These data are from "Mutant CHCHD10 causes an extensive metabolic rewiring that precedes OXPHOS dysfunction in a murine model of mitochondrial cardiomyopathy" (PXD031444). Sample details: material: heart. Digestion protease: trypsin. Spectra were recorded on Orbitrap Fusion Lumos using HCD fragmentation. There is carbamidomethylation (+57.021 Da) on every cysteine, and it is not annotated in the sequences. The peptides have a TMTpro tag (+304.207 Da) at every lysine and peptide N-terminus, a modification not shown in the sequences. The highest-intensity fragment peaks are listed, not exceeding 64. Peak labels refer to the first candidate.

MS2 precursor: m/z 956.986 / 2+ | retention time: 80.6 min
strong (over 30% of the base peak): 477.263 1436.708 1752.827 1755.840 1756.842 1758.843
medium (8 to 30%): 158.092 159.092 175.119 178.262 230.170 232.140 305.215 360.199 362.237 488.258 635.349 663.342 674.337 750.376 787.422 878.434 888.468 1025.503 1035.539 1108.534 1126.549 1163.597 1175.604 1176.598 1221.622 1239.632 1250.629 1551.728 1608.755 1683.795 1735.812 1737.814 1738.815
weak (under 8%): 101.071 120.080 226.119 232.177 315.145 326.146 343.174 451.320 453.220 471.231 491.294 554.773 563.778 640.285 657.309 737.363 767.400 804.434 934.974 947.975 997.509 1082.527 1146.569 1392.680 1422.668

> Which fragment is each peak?
175.119 (y1 +R), 232.140 (y2 +G), 360.199 (y3 +Q), 488.258 (y4 +Q), 674.337 (y5 +W), 787.422 (y6 +L), 888.468 (y7 +T), 1035.539 (y8 +F), 1163.597 (y9 +Q), 1250.629 (y10 +S), 1436.708 (y11 +W), 1551.728 (y12 +D), 362.237 (b1 +G), 477.263 (b2 +D), 663.342 (b3 +W), 750.376 (b4 +S), 878.434 (b5 +Q), 1025.503 (b6 +F), 1126.549 (b7 +T), 1239.632 (b8 +L), 158.092 (y1-NH3), 343.174 (y3-NH3), 471.231 (y4-NH3), 657.309 (y5-NH3), 1146.569 (y9-NH3), 1108.534 (b7-H2O), 1221.622 (b8-H2O), 635.349 (a3), 997.509 (a6), 947.975 (p-H2O++), 315.145 (WQ internal), 101.071 (imm Q), 120.080 (imm F), 159.092 (imm W), 305.215 (intact tag)

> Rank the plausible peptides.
{"GDWSQFTLWQQGR": 0.99}